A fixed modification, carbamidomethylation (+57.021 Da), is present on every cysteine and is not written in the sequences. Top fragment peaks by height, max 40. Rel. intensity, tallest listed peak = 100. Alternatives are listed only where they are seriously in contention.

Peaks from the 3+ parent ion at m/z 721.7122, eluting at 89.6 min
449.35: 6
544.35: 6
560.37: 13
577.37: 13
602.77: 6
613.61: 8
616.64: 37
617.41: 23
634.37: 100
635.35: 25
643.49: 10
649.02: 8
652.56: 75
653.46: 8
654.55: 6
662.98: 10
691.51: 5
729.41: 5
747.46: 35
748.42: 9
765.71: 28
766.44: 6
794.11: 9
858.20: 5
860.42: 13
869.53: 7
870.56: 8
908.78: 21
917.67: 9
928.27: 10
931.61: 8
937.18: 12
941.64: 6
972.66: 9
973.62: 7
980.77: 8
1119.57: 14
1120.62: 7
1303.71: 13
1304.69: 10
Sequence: VTTEINQGEFIAIIGQTGSGK, 90%
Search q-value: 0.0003 | Protein match: Energy-coupling factor transporter ATP-binding protein EcfA2 (ecfA2, Q601T6) | Neutral mass: 2162.115 Da | Order taken from the database: V1-I5, N6-E9, G20-K21
Peaks accounted for: 449.35 [y5], 544.35 [b5], 560.37 [b10 2+ or y6-NH3], 577.37 [y6], 616.64 [b11 2+], 634.37 [y7], 635.35 [y7 13C], 643.49 [b12-H2O 2+], 652.56 [b12 2+], 729.41 [y8-H2O], 747.46 [y8], 748.42 [y8 13C], 765.71 [b14 2+], 794.11 [b15 2+], 860.42 [y9], 908.78 [b17 2+], 928.27 [b18-H2O 2+], 931.61 [y10], 937.18 [b18 2+], 972.66 [b9], 973.62 [b9 13C], 980.77 [b19 2+], 1119.57 [b10], 1120.62 [b10 13C], 1303.71 [b12], 1304.69 [b12 13C]

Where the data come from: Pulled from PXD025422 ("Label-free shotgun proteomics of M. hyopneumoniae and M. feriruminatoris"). The study covers Mesomycoplasma hyopneumoniae 232 and Mycoplasma feriruminatoris. Sample conditions: strain: 232; material: cells; medium: Hayflick medium without glucose with 0.5% sodium pyruvate; time: 48 h growth. Digestion protease: trypsin. Mass spectrometer: LTQ Orbitrap Velos. Fragmentation method: CID. Fragment masses are of low resolution, good to about 0.5 m/z.